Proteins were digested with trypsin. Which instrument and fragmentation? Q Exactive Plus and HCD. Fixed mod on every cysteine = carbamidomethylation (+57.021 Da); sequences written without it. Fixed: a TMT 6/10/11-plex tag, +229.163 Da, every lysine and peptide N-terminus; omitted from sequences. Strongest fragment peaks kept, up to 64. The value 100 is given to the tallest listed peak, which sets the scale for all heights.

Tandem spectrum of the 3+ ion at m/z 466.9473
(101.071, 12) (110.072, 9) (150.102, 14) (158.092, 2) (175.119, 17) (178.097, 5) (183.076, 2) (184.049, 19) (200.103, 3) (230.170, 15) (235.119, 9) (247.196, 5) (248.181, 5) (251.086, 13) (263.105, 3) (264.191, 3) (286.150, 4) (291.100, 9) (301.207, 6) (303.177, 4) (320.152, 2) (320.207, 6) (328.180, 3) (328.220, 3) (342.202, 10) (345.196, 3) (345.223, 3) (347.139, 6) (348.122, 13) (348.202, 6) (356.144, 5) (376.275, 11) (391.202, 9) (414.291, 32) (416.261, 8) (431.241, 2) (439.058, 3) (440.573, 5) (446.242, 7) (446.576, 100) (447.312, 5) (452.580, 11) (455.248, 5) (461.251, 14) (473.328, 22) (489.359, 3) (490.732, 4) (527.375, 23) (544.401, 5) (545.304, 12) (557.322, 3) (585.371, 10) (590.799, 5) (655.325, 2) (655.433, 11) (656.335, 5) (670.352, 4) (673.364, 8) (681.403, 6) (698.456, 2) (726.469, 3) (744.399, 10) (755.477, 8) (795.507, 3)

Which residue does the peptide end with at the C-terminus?
R, that is, arginine.

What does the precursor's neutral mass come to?
Neutral mass: 1397.820 Da; formula: (m/z − 1.00728) × 3.

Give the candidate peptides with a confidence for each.
1. ALLQAQELQR: secure, 99%

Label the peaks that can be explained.
414.291 (b2), 527.375 (b3), 175.119 (y1), 230.170 (intact tag), 101.071 (Q immonium), 545.304 (y4), 655.433 (b4), 744.399 (y6), 673.364 (y5), 416.261 (y3), 301.207 (b1), 656.335 (y5-NH3), 303.177 (y2), 286.150 (y2-NH3), 726.469 (b5), 328.180 (y5-H2O++), 158.092 (y1-NH3)

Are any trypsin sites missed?
There are none.